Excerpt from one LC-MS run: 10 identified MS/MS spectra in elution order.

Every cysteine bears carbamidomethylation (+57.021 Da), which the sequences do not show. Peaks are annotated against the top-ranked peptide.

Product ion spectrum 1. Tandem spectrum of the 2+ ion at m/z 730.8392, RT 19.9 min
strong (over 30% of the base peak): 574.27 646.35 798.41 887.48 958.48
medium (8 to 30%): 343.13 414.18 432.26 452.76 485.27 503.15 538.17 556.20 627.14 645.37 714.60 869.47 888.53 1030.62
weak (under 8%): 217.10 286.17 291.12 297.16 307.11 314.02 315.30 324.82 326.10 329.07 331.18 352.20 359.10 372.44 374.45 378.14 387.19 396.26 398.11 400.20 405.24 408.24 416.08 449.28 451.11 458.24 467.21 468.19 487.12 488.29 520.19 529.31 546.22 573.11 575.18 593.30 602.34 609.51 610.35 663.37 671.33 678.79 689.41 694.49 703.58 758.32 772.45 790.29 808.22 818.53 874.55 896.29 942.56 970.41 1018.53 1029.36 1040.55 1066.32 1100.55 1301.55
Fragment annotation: b10 at 887.48, b9-H2O at 798.41, b11 at 958.48, y5 at 574.27, b7 at 646.35, y5-H2O at 556.20, y4-H2O at 485.27, b10-H2O at 869.47, b10 isotope at 888.53, y6 at 645.37, y3-H2O at 414.18, y4 at 503.15, y3 at 432.26, b5 at 488.29, b12 at 1029.36, y2-H2O at 286.17, y5 isotope at 575.18
Peptide call: DDAADASGLAAAQER (0.98)
Modified residues: none | Precursor error: +6.8 ppm

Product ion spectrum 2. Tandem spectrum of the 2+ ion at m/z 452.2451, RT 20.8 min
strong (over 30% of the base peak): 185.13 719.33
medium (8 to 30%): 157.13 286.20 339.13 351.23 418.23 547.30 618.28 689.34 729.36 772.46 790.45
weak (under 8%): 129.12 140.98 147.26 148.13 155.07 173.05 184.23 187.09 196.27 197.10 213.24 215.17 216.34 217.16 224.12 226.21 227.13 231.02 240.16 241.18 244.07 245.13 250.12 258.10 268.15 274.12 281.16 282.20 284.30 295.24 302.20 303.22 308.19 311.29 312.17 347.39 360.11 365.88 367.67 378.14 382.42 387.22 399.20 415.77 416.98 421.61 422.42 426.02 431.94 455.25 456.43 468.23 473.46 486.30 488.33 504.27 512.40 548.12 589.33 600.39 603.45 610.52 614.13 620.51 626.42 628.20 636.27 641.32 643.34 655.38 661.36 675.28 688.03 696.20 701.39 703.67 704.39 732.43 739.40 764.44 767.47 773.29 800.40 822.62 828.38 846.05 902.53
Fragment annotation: y7 at 719.33, b2 at 185.13, y6 at 618.28, y5 at 547.30, y8-H2O at 772.46, y4 at 418.23, a2 at 157.13, y7-H2O++ at 351.23, y8 at 790.45, a8 at 729.36, b3 at 286.20, b4-H2O at 339.13, y5 isotope at 548.12, b3-H2O at 268.15, b8-H2O at 739.40, y1 at 147.26, b5-H2O at 468.23, b5 at 486.30, y1-H2O at 129.12, y7-H2O at 701.39
Peptide call: IATAEAAEK (0.99)
Modified residues: none | Precursor error: +5.2 ppm

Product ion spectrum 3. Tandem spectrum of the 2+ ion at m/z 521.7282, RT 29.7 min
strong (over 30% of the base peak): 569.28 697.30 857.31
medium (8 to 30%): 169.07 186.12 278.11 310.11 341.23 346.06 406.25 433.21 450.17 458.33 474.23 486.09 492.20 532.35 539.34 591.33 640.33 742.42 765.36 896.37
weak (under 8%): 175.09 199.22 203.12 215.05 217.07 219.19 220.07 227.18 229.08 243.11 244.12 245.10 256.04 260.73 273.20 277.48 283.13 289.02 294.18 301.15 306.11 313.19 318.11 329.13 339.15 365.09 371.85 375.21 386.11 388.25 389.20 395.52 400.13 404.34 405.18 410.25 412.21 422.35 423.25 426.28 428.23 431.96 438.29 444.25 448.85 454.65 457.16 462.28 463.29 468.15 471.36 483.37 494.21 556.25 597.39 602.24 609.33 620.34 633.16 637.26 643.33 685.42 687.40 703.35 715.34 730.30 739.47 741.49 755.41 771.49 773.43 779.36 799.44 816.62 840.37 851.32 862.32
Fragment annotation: y7 at 857.31, y6 at 697.30, y4 at 569.28, b3 at 346.06, b2 at 186.12, y3 at 406.25, y5 at 640.33, y2 at 278.11, b8 at 896.37, b2-NH3 at 169.07, b7 at 765.36, b5 at 474.23, b3-NH3 at 329.13, b5-NH3 at 457.16, a3 at 318.11, y7-NH3 at 840.37, b6 at 637.26, b4-NH3 at 386.11, y3-NH3 at 389.20, y3-H2O at 388.25
Peptide call: GQCGAYQMK (0.99)
Modified residues: only the fixed ones | Precursor error: +4.5 ppm

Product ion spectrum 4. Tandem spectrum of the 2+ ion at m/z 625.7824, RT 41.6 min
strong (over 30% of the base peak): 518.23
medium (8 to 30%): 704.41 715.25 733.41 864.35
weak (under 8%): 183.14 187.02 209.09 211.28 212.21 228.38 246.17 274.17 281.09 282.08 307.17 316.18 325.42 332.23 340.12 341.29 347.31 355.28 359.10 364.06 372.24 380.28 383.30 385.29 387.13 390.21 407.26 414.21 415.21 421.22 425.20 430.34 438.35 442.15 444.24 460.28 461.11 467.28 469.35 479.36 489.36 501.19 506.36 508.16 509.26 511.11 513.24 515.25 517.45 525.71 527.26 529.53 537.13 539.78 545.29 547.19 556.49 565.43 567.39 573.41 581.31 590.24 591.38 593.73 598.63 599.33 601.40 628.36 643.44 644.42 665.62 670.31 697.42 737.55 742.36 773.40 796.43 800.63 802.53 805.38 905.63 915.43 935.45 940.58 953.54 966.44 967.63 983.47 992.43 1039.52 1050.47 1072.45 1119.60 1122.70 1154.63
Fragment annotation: y4 at 518.23, b7 at 733.41, y6 at 704.41, y7 at 864.35, b7-H2O at 715.25, y9 at 1050.47, y2 at 307.17, y8 at 935.45, y3 at 421.22, b3 at 316.18, b5 at 547.19, b4 at 387.13, y9++ at 525.71, b2-H2O at 183.14
Peptide call: LSDACSVPNCK (0.99)
Modified residues: only the fixed ones | Precursor error: +5.7 ppm

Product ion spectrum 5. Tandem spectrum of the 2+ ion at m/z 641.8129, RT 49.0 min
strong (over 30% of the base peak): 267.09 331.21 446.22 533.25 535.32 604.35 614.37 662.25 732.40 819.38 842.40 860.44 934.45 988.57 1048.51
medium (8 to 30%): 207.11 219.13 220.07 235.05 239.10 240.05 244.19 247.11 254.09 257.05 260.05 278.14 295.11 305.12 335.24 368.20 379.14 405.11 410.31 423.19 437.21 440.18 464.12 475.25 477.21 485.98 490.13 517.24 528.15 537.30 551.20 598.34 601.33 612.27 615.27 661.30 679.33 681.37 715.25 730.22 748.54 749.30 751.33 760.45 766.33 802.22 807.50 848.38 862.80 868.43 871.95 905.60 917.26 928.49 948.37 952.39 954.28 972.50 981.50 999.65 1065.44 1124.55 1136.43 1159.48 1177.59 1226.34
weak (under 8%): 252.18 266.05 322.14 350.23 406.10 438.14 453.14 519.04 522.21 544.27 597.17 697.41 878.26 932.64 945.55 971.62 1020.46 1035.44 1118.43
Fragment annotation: y9 at 988.57, y6 at 604.35, y7 at 732.40, b8-H2O at 934.45, y8 at 860.44, y5 at 533.25, a2 at 267.09, b7-H2O at 819.38, b5-NH3 at 662.25, y3 at 331.21, y4 at 446.22, b2 at 295.11, b4 at 551.20, b10 at 1136.43, b5 at 679.33, b3 at 423.19, b5-H2O at 661.30, b8 at 952.39, b9 at 1065.44, b3-H2O at 405.11, b10-H2O at 1118.43
Peptide call: YMQQQASDIAK (0.99)
Modified residues: none | Precursor error: +6.9 ppm | Species: Leishmania donovani

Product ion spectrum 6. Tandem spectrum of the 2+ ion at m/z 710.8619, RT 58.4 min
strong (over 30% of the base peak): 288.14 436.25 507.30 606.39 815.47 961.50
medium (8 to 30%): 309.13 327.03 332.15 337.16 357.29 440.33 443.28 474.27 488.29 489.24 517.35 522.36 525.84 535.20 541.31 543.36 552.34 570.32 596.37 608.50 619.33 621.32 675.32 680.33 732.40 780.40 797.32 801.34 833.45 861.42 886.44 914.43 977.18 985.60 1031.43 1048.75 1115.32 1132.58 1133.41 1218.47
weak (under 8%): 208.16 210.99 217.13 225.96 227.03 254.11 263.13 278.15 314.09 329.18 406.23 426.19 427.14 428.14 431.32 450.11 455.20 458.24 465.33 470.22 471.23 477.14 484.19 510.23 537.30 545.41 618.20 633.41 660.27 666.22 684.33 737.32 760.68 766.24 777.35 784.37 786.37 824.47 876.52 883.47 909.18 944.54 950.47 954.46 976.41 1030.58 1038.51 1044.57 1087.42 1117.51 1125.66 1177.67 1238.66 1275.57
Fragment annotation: y5 at 507.30, y6 at 606.39, y9 at 961.50, y4 at 436.25, b8 at 815.47, b10 at 985.60, y5-H2O at 489.24, y8 at 833.45, b9 at 914.43, b6-H2O at 570.32, b8-H2O at 797.32, y9-NH3 at 944.54, y2 at 278.15, y11 at 1177.67, b12-H2O at 1125.66, y10-H2O at 1030.58
Peptide call: VGSESQQVVAGTMK (0.99)
Modified residues: none | Precursor error: +4.5 ppm | Species: Leishmania donovani

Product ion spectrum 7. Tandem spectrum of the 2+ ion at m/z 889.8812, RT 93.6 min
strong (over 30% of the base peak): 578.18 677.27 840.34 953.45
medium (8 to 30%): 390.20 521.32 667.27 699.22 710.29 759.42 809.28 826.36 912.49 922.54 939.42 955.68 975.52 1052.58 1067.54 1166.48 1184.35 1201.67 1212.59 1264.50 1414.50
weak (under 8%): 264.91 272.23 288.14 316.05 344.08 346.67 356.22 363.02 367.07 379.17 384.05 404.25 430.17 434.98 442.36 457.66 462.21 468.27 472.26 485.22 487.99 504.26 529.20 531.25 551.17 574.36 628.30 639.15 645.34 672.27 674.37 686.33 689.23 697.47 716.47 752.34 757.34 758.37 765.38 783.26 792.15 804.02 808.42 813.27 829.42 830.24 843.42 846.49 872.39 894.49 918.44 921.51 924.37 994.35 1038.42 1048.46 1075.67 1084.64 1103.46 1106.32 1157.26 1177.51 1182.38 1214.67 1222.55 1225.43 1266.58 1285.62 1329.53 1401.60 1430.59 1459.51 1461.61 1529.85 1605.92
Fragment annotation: y7 at 840.34, y5 at 578.18, y6 at 677.27, y8 at 953.45, b7 at 826.36, y9 at 1052.58, b10 at 1201.67, y12 at 1414.50, b10-NH3 at 1184.35, b8-NH3 at 922.54, a6 at 699.22, b7-NH3 at 809.28, b8 at 939.42, y10 at 1212.59, y4 at 521.32, b6-NH3 at 710.29, b12-NH3 at 1401.60, y4-NH3 at 504.26, b8-H2O at 921.51
Peptide call: YSNSDCVIYVGCGER (0.99)
Modified residues: only the fixed ones | Precursor error: +4.4 ppm

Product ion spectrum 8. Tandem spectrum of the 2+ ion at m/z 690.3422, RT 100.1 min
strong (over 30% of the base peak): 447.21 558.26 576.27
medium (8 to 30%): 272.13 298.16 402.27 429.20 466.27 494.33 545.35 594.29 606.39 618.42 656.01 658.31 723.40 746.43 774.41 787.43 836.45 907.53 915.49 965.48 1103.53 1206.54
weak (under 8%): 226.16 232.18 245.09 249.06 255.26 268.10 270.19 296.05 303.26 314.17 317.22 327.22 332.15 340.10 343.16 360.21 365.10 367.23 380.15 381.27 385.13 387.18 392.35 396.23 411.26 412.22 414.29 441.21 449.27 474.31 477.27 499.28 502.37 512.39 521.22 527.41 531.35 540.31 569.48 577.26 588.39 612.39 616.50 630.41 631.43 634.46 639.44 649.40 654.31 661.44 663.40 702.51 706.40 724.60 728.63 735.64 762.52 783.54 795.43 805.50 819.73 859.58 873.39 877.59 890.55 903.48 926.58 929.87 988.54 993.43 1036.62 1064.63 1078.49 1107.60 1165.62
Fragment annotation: y7 at 746.43, y6 at 618.42, a5 at 606.39, y10 at 1103.53, y4 at 402.27, y8 at 859.58, b4 at 521.22, b5 at 634.46, y5 at 531.35, b3 at 392.35, b6 at 762.52, y9 at 988.54, y2 at 232.18, y3-H2O at 327.22
Peptide call: YLDEIQSEGIGR (0.90)
Modified residues: none | Precursor error: -2.2 ppm

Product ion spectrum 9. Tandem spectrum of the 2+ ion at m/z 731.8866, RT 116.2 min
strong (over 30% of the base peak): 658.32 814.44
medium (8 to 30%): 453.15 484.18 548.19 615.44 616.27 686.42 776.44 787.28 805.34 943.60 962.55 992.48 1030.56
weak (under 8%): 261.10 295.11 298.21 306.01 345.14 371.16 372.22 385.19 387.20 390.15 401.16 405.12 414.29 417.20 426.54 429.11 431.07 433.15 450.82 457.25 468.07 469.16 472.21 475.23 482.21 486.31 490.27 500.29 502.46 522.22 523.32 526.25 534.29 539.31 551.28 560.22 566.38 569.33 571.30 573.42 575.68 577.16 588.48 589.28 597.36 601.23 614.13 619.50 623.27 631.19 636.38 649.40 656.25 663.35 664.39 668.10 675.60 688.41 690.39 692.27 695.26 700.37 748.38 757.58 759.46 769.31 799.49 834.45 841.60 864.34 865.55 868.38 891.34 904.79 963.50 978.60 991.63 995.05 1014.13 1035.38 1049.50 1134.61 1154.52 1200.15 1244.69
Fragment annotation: y6 at 658.32, y8 at 814.44, b8 at 805.34, b8-H2O at 787.28, y10 at 1030.56, y9 at 943.60, b6 at 649.40, b4 at 433.15, y3-NH3 at 372.22, b6-H2O at 631.19, y4 at 490.27
Peptide call: LDGFSEGVPATTIR (0.99)
Modified residues: none | Precursor error: +8.4 ppm

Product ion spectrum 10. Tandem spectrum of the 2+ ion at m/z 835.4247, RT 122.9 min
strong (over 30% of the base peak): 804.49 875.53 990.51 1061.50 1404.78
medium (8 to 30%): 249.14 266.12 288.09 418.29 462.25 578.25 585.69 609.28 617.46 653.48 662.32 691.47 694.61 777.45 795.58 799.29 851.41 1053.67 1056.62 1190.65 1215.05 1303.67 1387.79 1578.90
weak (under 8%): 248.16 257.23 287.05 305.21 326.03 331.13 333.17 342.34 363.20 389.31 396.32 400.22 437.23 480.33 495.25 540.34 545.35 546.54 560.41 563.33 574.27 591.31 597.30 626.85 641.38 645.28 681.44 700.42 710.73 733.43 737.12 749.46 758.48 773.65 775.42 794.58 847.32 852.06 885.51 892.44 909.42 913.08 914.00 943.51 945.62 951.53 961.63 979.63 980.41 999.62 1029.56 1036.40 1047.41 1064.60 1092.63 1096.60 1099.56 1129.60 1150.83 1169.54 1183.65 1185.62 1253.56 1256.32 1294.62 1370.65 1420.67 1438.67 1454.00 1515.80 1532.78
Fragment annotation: y13 at 1404.78, y8 at 875.53, y10 at 1061.50, y9 at 990.51, y7 at 804.49, y5 at 578.25, b2 at 266.12, y11 at 1190.65, b7 at 795.58, y6 at 691.47, y12 at 1303.67, b2-NH3 at 249.14, b5 at 609.28, b4-H2O at 462.25, y4 at 418.29, b6-H2O at 662.32, b7-H2O at 777.45, y13-NH3 at 1387.79, y14-NH3 at 1515.80, b9 at 979.63, b10 at 1092.63, b5-H2O at 591.31, y3 at 331.13, b13 at 1438.67, b4 at 480.33, b13-H2O at 1420.67, y4-H2O at 400.22, b2-H2O at 248.16, a10 at 1064.60, y14 at 1532.78, a9 at 951.53
Peptide call: HQTLEADALLCSVGR (0.99)
Modified residues: only the fixed ones | Precursor error: +5.7 ppm | Species: Leishmania donovani

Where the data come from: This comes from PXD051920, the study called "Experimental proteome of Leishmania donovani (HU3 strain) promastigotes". The origin of the sample is Leishmania donovani. Conditions of this sample: strain: HU3; material: promastigote cells; time: mid-logarithmic growth phase; medium: RPMI with 10% fetal bovine serum and hemin. Digestion enzyme: trypsin. Run on LTQ Orbitrap Velos. The fragment scans are low resolution (about ±0.5 m/z).